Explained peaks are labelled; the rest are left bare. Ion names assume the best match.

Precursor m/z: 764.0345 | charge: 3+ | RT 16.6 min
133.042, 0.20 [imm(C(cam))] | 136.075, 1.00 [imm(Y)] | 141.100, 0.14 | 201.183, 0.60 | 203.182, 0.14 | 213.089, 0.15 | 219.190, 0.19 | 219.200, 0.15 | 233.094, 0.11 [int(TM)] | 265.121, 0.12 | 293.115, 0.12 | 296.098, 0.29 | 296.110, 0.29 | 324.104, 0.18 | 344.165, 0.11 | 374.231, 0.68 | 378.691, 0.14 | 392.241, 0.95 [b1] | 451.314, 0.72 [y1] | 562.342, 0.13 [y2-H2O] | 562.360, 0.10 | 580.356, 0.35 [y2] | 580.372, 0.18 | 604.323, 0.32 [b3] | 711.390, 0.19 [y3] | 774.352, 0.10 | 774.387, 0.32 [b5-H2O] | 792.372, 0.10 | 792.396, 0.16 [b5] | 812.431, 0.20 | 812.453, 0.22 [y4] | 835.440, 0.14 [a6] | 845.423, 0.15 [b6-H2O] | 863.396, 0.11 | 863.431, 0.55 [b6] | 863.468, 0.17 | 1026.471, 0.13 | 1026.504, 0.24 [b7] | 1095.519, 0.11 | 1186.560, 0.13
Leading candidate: [iTRAQ8plex]-SPDTSAYC[Carbamidomethyl]YETMEK[iTRAQ8plex]
Match confidence: high, 99%
Alternative assignments: nothing close
Modified residues: an iTRAQ 8-plex tag on the N-terminus, carbamidomethylation on C8 and an iTRAQ 8-plex tag on K14
Formula: C84[13C]14H152N22[15N]2O34S2
Share of listed intensity explained: 55%
Backbone bonds with an ion: 9 of 13
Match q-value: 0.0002
Protein's organism: Rattus norvegicus
Neutral mass: 2289.082 Da

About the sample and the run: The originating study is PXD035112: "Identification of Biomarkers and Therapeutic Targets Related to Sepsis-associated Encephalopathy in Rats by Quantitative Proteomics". The sample derives from Rattus norvegicus. The enzyme used for digestion was trypsin. MS/MS acquired on TripleTOF 5600.